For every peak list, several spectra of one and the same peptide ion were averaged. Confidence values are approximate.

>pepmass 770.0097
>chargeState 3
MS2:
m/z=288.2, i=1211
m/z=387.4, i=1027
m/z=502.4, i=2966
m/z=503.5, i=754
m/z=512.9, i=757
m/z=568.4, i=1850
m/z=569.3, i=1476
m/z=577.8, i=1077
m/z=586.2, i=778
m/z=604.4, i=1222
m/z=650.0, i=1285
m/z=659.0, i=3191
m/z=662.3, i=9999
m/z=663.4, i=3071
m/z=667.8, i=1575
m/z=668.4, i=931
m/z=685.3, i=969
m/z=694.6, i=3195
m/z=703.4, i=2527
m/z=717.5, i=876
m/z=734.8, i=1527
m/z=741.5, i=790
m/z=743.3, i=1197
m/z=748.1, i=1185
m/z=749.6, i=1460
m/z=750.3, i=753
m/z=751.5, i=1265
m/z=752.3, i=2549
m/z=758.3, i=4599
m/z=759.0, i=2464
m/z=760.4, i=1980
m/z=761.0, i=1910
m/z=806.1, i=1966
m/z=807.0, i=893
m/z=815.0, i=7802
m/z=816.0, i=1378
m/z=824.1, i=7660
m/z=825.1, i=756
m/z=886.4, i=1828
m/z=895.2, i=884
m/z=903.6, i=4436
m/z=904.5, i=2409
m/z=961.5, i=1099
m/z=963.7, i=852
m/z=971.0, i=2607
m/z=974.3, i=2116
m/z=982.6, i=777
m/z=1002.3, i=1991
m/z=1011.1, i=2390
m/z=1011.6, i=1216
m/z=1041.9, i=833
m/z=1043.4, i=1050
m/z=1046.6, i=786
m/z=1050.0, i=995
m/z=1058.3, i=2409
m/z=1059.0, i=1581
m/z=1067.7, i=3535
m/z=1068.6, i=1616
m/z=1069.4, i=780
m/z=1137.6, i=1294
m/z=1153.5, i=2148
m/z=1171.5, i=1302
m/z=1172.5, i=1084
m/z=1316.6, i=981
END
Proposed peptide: ESGATEHDNTEYAQLC(+57.02)DVLR
Estimated probability: 0.99
Other candidates: nothing close
PTMs: carbamidomethylation on C16
Calculated monoisotopic mass: 2307.0074 Da
Explained intensity: 60%
Bond coverage: 11 of 19
From protein: Chromatin structure-remodeling complex subunit snf21 (snf21, Q9UTN6)
Taxon: Schizosaccharomyces pombe
Fragment matches:
  288.2 y2+
  387.4 y3+
  502.4 y4+
  503.5 y4+ 13C
  512.9 b10-H2O++
  586.2 b11++
  659.0 b12-H2O++
  662.3 y5+
  663.4 y5+ 13C
  667.8 b12++
  694.6 b13-H2O++
  703.4 b13++
  741.5 y12++
  758.3 b14-H2O++ or y6-NH3+
  815.0 b15-H2O++
  824.1 b15++
  886.4 y7-NH3+
  903.6 y7+
  904.5 y7+ 13C
  961.5 b17++
  982.6 y16++
  1011.1 b18++
  1046.6 y18++
  1067.7 b19++
  1137.6 y9+
  1153.5 b11-H2O+
  1171.5 b11+
  1172.5 b11+ 13C

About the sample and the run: The biological source of the sample is Schizosaccharomyces pombe. The experiment used CID for fragmentation. Fragment masses are of low resolution, good to about 0.5 m/z.